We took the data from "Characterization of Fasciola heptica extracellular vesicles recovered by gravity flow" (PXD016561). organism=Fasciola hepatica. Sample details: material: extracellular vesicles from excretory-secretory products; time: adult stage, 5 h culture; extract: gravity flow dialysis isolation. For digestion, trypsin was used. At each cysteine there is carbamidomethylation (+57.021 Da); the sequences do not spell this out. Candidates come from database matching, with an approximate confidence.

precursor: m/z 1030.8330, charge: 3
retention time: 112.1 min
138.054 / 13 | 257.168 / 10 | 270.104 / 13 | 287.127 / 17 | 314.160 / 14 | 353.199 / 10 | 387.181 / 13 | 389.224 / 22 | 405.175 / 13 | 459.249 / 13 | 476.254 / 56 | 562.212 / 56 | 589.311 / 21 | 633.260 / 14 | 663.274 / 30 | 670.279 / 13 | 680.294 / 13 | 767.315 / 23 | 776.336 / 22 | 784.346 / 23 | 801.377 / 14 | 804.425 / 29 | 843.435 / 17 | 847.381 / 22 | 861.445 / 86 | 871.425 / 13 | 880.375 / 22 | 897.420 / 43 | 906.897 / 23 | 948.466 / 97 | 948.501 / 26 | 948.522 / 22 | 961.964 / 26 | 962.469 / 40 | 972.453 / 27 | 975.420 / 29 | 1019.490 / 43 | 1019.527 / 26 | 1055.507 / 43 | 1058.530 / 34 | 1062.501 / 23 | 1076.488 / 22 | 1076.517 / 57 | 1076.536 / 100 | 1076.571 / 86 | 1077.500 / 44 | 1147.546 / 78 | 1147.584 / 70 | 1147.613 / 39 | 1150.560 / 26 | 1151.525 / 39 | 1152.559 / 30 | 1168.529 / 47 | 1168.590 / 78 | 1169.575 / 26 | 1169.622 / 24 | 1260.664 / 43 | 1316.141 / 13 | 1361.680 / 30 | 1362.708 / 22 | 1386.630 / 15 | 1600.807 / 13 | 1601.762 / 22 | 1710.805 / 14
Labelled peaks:
ion	m/z
y5	476.25
y8	804.43
y9	861.45
y10	948.47
y11	1019.53
y12	1076.54
y13	1147.58
y14	1260.66
y15	1361.68
y18	1710.81
y20(2+)	961.96
b7	784.35
b8	897.42
b10	1055.51
b11	1168.59
b18(2+)	972.45
y9-H2O	843.44
y12-H2O	1058.53
b7-NH3	767.32
b11-H2O	1150.56
b11-NH3	1151.53
b17-H2O(2+)	906.90
y20(2+)+i	962.47
Call: QANAHDFISALPDGYETLAGASGSQLSGGQK
Confidence in the match: 0.90
Mods: none
Theoretical neutral mass: 3089.4690 Da
Mass error: +2.6 ppm
Explained intensity: 48%
Bonds covered: 14 of 30
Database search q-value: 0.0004
From protein: Multidrug resistance protein 2 (D915_007347, A0A4E0RJS6)
Taxon: Fasciola hepatica
Neutral mass: 3089.477 Da
Residues whose order the peaks leave open: Q1-F7, S9-A10, P12-D13, G14-E16, S24-L26, S27-K31